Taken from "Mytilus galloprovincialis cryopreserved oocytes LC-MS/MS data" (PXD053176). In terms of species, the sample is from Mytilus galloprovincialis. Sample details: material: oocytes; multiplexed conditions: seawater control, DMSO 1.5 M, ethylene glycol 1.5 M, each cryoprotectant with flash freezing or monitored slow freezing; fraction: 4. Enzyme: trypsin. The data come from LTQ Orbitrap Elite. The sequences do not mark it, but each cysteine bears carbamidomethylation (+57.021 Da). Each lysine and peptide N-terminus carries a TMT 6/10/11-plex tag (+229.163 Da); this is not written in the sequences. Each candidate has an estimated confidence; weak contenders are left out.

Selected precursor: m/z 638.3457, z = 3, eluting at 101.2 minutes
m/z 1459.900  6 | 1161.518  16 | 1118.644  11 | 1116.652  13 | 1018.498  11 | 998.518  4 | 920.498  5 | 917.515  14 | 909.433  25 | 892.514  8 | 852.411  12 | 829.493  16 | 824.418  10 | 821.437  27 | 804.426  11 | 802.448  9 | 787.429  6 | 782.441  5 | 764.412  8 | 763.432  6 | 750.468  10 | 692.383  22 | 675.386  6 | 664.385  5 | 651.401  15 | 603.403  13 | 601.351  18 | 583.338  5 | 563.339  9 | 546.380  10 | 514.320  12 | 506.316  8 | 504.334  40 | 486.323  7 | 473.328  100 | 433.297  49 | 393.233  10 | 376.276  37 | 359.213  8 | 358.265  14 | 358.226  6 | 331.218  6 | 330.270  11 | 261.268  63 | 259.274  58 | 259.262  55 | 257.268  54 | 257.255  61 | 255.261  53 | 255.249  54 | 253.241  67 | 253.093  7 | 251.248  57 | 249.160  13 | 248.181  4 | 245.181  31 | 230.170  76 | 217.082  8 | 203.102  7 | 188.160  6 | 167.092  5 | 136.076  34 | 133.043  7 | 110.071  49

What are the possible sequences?
GQVSYGVTEGCIGK, high

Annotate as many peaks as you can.
| m/z | ion |
|---|---|
| 230.170 | tag ion |
| 433.297 | y2 |
| 376.276 | y1 |
| 136.076 | Imm-Y |
| 821.437 | b6 |
| 601.351 | b4 |
| 358.265 | y1-H2O |
| 514.320 | b3 |
| 546.380 | y3 |
| 892.514 | a7 |
| 764.412 | b5 |
| 133.043 | Imm-C(cam) |
| 486.323 | a3 |
| 763.432 | y5 |
| 920.498 | b7 |
| 583.338 | b4-H2O |
Probable second peptide in the scan: YLGECGHDFVAGK (3+), giving y3 504.334, b2 506.316, b3 563.339, y4 603.403, b4 692.383, y5 750.468, b5 852.411, b6 909.433, b8 1161.518